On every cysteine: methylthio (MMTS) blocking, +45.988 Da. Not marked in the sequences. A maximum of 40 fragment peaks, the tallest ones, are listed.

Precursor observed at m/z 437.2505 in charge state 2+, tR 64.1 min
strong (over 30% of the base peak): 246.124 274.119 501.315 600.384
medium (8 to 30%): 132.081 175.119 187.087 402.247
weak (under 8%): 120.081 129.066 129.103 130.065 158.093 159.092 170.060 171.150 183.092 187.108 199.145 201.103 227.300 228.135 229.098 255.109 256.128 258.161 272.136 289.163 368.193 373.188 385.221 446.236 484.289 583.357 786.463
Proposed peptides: {"SWVVLNR": "firm"}
Modifications: none | Formula: C40H64N12O10 | Error: -0.4 ppm | Bond coverage: 6 of 6 | Source protein: Coilin (COIL, Q8RWK8) | Location: 30-36 | Protein's organism: Arabidopsis thaliana
Fragment matches:
m/z 600.38: y5
m/z 246.12: a2
m/z 501.32: y4
m/z 274.12: b2
m/z 402.25: y3
m/z 175.12: y1
m/z 272.14: y2-NH3
m/z 385.22: y3-NH3
m/z 171.15: VV-CO internal
m/z 159.09: immonium W
m/z 373.19: b3
m/z 199.15: VV internal
m/z 289.16: y2
m/z 583.36: y5-NH3
m/z 484.29: y4-NH3
m/z 158.09: y1-NH3
m/z 228.14: LN internal
m/z 786.46: y6

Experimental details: Biological source: Arabidopsis thaliana. Sample details: strain: Col-0; material: seedlings, 7-day-old; extract: streptavidin pull-down of biotinylated proteins, on-bead trypsin digest. The enzyme used for digestion was trypsin. Instrument = Orbitrap Exploris 480; fragmentation = HCD.